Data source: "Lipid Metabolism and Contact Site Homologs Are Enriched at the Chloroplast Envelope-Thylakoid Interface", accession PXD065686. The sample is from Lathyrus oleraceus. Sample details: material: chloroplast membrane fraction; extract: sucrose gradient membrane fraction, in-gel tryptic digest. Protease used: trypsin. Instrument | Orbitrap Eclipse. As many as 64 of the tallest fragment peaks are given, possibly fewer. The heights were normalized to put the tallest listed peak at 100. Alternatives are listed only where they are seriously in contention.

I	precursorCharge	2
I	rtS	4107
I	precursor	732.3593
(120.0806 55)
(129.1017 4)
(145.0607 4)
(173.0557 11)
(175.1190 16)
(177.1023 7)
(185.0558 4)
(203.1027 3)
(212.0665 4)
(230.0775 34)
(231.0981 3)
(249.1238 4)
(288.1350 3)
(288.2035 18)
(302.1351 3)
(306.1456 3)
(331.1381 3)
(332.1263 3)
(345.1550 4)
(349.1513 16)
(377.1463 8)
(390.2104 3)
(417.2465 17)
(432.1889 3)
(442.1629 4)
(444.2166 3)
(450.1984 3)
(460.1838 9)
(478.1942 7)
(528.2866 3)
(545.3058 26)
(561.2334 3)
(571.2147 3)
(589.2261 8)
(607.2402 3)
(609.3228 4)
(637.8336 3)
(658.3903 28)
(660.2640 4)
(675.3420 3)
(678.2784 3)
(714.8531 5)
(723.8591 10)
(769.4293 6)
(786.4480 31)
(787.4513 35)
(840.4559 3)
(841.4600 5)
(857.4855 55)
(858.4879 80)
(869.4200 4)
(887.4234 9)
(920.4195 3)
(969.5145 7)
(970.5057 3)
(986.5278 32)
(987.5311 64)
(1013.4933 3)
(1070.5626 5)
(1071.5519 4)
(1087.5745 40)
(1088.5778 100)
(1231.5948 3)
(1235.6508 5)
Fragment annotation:
ion	m/z
y7	857.4855
immonium F	120.0806
y9	1087.5745
b3	230.0775
y8	986.5278
y6	786.4480
y5	658.3903
y4	545.3058
y2	288.2035
y3	417.2465
y1	175.1190
a4	349.1513
b2	173.0557
b5-H2O	460.1838
b4	377.1463
b6-H2O	589.2261
b5	478.1942
y6-NH3	769.4293
int. FT	249.1238
b7-H2O	660.2640
a2	145.0607
b3-H2O	212.0665
b6	607.2402
int. TE	231.0981
int. GFT-H2O	288.1350
int. TEA	302.1351
b7	678.2784
y7-NH3	840.4559
int. TE-CO	203.1027
a5	450.1984
int. GFT	306.1456
Top hit: DGGFTEAQLQELR - 99%
Mods: none | Molecular formula: C62H98N18O23 | Calculated monoisotopic mass: 1462.7052 Da | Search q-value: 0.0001 | Source protein: non-specific serine/threonine protein kinase (KIW84_022900, A0A9D5B780) | Precursor neutral mass: 1462.704 Da | Order not fixed by the main ion series: D1-G2